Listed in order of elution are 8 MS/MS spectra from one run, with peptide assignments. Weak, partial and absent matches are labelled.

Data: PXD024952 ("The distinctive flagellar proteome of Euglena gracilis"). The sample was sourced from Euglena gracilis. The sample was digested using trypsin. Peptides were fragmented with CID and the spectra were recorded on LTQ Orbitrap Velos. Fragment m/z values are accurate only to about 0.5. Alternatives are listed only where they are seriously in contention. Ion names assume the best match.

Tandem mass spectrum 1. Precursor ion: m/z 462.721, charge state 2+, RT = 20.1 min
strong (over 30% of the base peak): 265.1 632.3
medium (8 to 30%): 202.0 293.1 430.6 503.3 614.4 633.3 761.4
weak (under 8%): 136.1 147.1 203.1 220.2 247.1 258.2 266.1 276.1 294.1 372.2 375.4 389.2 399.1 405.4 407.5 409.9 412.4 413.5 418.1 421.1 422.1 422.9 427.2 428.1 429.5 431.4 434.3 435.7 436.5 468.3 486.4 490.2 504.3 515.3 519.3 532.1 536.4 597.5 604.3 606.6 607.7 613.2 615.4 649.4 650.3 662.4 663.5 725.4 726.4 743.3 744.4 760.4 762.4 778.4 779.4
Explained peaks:
y1 +K 147.1
y4 +EIN 503.3
y5 +E 632.3
y6 +E 761.4
b2 +YE 293.1
b3 +E 422.1
b6 +EIN 778.4
y5-H2O 614.4
y6-H2O 743.3
a2 265.1
b3 M+1 422.9
y4 M+1 504.3
y5 M+1 633.3
y6 M+1 762.4
b6 M+1 779.4
What it could be:
1. YEEEINK (confidence 0.60)

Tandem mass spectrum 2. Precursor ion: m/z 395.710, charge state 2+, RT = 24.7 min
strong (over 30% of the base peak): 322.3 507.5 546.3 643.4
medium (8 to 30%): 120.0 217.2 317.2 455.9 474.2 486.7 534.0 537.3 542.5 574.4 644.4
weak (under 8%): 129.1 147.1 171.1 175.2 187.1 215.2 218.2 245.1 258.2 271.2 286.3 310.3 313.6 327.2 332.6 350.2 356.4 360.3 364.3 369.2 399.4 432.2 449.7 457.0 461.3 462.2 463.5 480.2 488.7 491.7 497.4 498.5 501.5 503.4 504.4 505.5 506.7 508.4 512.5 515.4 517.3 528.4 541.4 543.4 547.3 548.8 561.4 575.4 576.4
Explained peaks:
y1 +K 147.1
y2 +A 218.2
y3 +V 317.2
y4 +D 432.2
y5 +N 546.3
y6 +P 643.4
y6^2 322.3
b2 +FP 245.1
b4 +ND 474.2
y1-H2O 129.1
a2 217.2
y5 M+1 547.3
What it could be:
1. FPNDVAK (confidence 0.95)
Modifications: none
Matched intensity: 43%
Protein match: cAMP-dependent protein kinase catalytic subunit (EPK2, Q9SXP9)
Residues: 117-123
Order not fixed by the main ion series: none

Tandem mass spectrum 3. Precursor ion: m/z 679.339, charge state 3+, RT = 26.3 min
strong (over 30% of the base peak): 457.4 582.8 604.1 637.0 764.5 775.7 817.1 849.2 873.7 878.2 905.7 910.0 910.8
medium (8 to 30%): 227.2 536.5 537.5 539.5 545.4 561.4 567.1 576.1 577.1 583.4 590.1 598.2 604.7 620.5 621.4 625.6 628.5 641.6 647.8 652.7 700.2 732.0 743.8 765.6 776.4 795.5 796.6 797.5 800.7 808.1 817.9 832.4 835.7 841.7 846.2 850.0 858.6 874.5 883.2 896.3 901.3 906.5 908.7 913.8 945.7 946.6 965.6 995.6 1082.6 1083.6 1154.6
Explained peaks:
y5 567.1
y9 965.6
y10^2 +R 561.4
y11^2 +G 590.1
y13^2 +HM[Oxidation] 732.0
y14^2 +S 775.7
y15^2 +M[Oxidation] 849.2
y16^2 +I 905.7
y16^3 604.1
b2 +LI 227.2
b7 858.6
b9^2 +GR 536.5
b11^2 +PA 620.5
b16^2 910.0
b17^2 +A 945.7
What it could be:
1. LIIM[Oxidation]SHM[Oxidation]GRPAETGYEAK (confidence 0.98)
Modifications: oxidation on M4 and oxidation on M7
Matched intensity: 35%
Protein match: Phosphoglycerate kinase (PGKS, Q66PT2)
Residues: 60-77
Order not fixed by the main ion series: H6-M7, P10-A11, E12-T13, G14-E16

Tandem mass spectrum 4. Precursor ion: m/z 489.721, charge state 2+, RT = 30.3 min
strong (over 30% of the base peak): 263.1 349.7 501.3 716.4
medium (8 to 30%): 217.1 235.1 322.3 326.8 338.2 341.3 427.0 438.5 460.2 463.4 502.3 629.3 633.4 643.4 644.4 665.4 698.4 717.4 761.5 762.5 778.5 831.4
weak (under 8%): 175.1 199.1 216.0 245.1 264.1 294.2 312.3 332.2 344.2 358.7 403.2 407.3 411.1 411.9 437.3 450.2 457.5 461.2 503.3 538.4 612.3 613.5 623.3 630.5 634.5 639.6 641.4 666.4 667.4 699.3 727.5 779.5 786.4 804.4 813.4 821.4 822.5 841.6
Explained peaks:
y1 +R 175.1
y2 +Y 338.2
y3 +Y 501.3
y4 +Q 629.3
y5 +S 716.4
y6 +D 831.4
b2 +FD 263.1
b5 +SQY 641.4
b6 +Y 804.4
y4-NH3 612.3
y5-H2O 698.4
y5-H2O^2 349.7
y6-H2O 813.4
b2-H2O 245.1
b3-H2O 332.2
b4-H2O 460.2
b5-H2O 623.3
a2 235.1
a4 450.2
y3 M+1 502.3
y4 M+1 630.5
y5 M+1 717.4
What it could be:
1. FDSQYYR (confidence 0.95)
Modifications: none
Matched intensity: 56%
Protein match: SPRY domain-containing SOCS box protein (S5RAK9)
Residues: 13-19
Order not fixed by the main ion series: none

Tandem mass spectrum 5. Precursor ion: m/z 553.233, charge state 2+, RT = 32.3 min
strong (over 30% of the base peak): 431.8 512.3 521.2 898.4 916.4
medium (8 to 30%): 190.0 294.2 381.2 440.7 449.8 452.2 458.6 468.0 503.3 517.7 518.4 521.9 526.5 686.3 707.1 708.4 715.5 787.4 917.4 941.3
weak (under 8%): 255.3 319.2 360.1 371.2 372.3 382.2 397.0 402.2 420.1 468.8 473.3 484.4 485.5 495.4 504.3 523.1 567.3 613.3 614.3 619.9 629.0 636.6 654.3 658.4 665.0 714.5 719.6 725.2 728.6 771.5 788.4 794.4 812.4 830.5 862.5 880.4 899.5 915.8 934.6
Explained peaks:
y2 +FK 294.2
y3 +S 381.2
y4 +A 452.2
y6 +M[Oxidation]S 686.3
y7 +T 787.4
y8 +E 916.4
y8^2 458.6
b1 +[Acetyl]-M[Oxidation] 190.0
b2 +E 319.2
b3 +T 420.1
b4 +M[Oxidation] 567.3
b5 +S 654.3
b6 +A 725.2
b7 +S 812.4
y8-H2O 898.4
y8-H2O^2 449.8
b3-H2O 402.2
b6-H2O 707.1
b8-H2O 941.3
y3 M+1 382.2
y7 M+1 788.4
y8-H2O M+1 899.5
y8 M+1 917.4
What it could be:
1. [Acetyl]-M[Oxidation]ETM[Oxidation]SASFK (confidence 0.95)
Modifications: acetylation on the N-terminus, oxidation on M1 and oxidation on M4
Matched intensity: 50%
Protein match: SPRY domain-containing SOCS box protein (S5RAK9)
Residues: 1-9
Order not fixed by the main ion series: F8-K9

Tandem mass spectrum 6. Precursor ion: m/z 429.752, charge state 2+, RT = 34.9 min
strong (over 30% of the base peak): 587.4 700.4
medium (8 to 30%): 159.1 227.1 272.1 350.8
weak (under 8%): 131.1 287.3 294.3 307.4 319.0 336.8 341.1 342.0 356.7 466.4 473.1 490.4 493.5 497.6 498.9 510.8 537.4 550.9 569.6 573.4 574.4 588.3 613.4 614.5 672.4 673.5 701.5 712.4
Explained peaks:
y5 587.4
y5^2 294.3
y6 +L 700.4
y6^2 350.8
b2 +SA 159.1
b3 +L 272.1
b7 712.4
a2 131.1
y5 M+1 588.3
y6 M+1 701.5
What it could be:
1. SALPTLEK (confidence 0.80)

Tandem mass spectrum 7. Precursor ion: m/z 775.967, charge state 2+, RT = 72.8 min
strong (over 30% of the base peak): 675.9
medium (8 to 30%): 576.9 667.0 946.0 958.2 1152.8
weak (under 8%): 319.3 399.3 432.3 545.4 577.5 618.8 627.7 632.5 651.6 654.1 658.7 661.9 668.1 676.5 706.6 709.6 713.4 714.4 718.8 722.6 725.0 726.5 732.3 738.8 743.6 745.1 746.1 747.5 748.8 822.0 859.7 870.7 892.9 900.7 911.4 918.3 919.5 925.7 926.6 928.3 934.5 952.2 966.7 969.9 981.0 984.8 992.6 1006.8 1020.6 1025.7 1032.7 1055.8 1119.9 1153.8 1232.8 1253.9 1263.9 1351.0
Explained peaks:
y5 545.4
y8 +VLI 870.7
y11 +PGQ 1152.8
y11^2 576.9
y13 +PT 1351.0
y13^2 675.9
y14^2 +T 726.5
b4 399.3
y13-H2O^2 667.0
y11 M+1 1153.8
What it could be:
1. VTPTPGQVLILLSGR (confidence 0.98)
Modifications: none
Matched intensity: 61%
Protein match: 60S large subunit ribosomal protein eL6 (A0A7L5NZW5)
Residues: 10-24
Order not fixed by the main ion series: P3-T4, P5-Q7, V8-I10, L11-R15

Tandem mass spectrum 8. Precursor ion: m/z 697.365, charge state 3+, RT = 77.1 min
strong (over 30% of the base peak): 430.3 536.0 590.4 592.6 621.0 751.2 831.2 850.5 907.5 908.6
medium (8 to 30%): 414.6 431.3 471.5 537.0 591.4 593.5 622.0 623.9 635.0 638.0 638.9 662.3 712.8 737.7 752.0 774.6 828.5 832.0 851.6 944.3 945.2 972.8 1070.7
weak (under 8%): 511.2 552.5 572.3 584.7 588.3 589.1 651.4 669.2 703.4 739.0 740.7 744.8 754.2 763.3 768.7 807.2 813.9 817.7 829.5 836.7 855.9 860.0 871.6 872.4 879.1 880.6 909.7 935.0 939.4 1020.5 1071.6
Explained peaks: no assignments
What it could be: none found